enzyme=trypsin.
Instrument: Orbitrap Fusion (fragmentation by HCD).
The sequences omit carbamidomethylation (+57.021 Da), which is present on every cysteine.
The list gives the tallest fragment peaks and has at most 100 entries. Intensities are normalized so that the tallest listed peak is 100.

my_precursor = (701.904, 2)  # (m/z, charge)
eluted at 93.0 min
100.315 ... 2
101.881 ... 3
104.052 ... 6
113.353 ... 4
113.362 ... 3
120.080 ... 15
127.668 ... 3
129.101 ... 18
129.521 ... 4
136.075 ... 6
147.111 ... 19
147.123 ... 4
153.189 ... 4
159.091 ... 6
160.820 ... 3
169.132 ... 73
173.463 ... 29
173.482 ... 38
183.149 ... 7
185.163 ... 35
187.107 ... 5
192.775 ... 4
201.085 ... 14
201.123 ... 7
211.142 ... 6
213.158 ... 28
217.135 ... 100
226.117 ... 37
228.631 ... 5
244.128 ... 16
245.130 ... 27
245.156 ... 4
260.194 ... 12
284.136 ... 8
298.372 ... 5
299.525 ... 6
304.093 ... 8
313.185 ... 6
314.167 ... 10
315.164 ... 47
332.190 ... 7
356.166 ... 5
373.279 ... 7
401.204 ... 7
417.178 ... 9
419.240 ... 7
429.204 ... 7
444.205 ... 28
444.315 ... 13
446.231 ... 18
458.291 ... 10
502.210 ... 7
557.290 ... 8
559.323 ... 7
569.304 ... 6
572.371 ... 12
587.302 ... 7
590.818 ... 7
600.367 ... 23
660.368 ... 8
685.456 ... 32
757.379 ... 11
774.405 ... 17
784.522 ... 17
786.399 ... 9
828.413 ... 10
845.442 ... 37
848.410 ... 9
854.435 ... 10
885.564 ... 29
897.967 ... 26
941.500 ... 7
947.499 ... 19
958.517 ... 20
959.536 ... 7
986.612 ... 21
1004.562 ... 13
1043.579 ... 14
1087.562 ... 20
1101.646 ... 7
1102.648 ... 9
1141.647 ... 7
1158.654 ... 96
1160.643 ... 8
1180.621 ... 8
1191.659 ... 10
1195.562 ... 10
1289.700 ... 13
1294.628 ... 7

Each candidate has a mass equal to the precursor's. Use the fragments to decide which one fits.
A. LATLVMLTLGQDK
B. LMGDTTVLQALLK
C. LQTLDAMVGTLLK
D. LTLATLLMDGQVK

Which one? B, LMGDTTVLQALLK. The matched b and y ions number 5 for A, 14 for B, 4 for C and 3 for D.

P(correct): 99%
Assignments:
| m/z | ion |
|---|---|
| 104.052 | immonium M |
| 129.101 | y1-H2O |
| 147.111 | y1 |
| 217.135 | a2 |
| 245.130 | b2 |
| 260.194 | y2 |
| 284.136 | b3-H2O |
| 304.093 | int(MGD) |
| 313.185 | int(LQA) |
| 373.279 | y3 |
| 417.178 | b4 |
| 444.315 | y4 |
| 572.371 | y5 |
| 685.456 | y6 |
| 784.522 | y7 |
| 885.564 | y8 |
| 986.612 | y9 |
| 1101.646 | y10 |
| 1102.648 | y10 13C |
| 1141.647 | y11-NH3 |
| 1158.654 | y11 |
| 1289.700 | y12 |